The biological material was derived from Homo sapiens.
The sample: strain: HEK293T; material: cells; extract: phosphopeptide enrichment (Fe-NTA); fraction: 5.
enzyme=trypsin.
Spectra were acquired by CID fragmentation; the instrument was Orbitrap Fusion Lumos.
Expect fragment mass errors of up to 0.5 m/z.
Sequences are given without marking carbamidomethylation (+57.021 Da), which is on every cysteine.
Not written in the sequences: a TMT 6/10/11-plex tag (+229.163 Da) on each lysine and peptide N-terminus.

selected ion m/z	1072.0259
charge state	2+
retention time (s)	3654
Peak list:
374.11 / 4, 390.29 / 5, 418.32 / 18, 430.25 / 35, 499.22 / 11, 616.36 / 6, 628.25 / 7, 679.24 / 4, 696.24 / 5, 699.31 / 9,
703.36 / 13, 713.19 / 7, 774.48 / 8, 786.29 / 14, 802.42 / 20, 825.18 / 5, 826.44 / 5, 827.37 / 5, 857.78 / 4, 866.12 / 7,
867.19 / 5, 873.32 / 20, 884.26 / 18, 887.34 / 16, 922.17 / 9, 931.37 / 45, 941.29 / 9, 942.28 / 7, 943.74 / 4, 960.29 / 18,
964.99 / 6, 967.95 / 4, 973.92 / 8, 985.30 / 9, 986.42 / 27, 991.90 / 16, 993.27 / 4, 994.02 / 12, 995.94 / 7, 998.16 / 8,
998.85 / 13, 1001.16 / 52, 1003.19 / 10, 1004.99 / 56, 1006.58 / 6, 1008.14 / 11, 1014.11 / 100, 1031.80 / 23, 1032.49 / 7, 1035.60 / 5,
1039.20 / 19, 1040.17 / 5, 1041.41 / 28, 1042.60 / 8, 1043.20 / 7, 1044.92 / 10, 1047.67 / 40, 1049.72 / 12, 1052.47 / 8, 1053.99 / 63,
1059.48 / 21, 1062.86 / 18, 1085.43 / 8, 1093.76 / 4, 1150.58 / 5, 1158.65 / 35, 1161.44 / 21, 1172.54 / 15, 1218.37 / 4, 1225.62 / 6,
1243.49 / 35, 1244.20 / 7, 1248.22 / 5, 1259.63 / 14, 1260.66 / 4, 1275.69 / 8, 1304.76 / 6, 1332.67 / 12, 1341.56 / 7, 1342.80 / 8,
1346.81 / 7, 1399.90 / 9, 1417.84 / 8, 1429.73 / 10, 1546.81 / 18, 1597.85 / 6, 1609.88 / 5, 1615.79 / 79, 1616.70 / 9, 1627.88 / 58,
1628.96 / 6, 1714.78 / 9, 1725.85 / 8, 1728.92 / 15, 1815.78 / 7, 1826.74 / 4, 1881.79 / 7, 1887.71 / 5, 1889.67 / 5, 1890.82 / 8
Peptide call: STPTSVASVVTSAES(+79.97)PASR
Certainty: 99%
Error: -1.7 ppm | Intensity explained: 47% | Backbone bonds with an ion: 15 of 18 | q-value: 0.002 | Protein: Transcriptional repressor p66-alpha (GATAD2A, Q86YP4) | Taxon: Homo sapiens | Measured neutral mass: 2142.037 Da | Order not fixed by the main ion series: P3-T4, P16-A17, S18-R19
Ion assignments: b15-H3PO4 (1615.79) | y17-H3PO4 (1627.88) | y13-H3PO4 (1243.49) | y4 (430.25) | b10 (1158.65) | b9-H2O (1041.41) | y10-H3PO4 (986.42) | b9 (1059.48) | b7 (873.32) | b6 (802.42) | parent-H2O 2+ (1062.86) | y8 (884.26) | b2 (418.32) | b14 (1546.81) | b8 (960.29) | y9-H3PO4 (887.34) | y18-H3PO4 (1728.92) | y12-H3PO4 (1172.54) | y8-H3PO4 (786.29) | b11 (1259.63) | b5 (703.36) | y5-H3PO4 (499.22) | y15-H3PO4 (1429.73) | y9 (985.30) | b15-H3PO4 isotope (1616.70) | y7-H3PO4 (699.31) | b9-H2O isotope (1042.60) | a6 (774.48) | y14-H3PO4 (1342.80) | y17 (1725.85) | y11-H3PO4 (1085.43) | b13 (1417.84) | y13 (1341.56) | b12 (1346.81) | y6-H3PO4 (628.25) | b17 (1881.79) | y17-H3PO4 isotope (1628.96) | b4 (616.36) | a2 (390.29) | b11 isotope (1260.66) | y18 (1826.74)